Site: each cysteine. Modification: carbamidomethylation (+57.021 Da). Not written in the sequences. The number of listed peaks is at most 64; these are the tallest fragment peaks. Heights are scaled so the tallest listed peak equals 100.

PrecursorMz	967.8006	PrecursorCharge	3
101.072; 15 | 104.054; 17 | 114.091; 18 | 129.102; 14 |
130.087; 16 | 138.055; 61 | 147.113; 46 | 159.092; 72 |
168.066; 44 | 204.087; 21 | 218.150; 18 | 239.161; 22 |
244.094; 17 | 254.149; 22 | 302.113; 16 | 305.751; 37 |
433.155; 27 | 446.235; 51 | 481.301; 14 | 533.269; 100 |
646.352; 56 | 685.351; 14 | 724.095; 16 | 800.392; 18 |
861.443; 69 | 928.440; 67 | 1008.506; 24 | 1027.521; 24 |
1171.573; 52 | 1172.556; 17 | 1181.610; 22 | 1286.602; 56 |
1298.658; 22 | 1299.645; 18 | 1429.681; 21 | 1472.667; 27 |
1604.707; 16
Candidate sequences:
  ARAEVSADQVATVMWDYFSQLSNNAK (confidence 0.99)
Elemental formula: C126H193N35O42S; Error: +1.3 ppm; Intensity explained: 72%; Bond coverage: 15 of 25; From protein: Apolipoprotein A-IV (APOA4, P06727); Organism: Homo sapiens; Cleavage: one end was not made by the enzyme; Order not shown by the fragments: A1-A7, A11-V13, S19-Q20
Assignments:
immonium Q: 101.072
immonium M: 104.054
y1-H2O: 129.102
y1-NH3: 130.087
y1: 147.113
immonium W: 159.092
y2: 218.150
int DQ: 244.094
int WD: 302.113
int MWD: 433.155
y4: 446.235
y5: 533.269
y6: 646.352
b7: 685.351
b8: 800.392
y8: 861.443
b9: 928.440
y9: 1008.506
b10: 1027.521
y10: 1171.573
b12-H2O: 1181.610
y11: 1286.602
b13: 1298.658
y12: 1472.667

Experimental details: Sample source (organism): Homo sapiens. Recorded for this sample: material: HDL from plasma; clinical group: hemodialysis, non-diabetic. Digested with trypsin. Spectrometer: Q Exactive.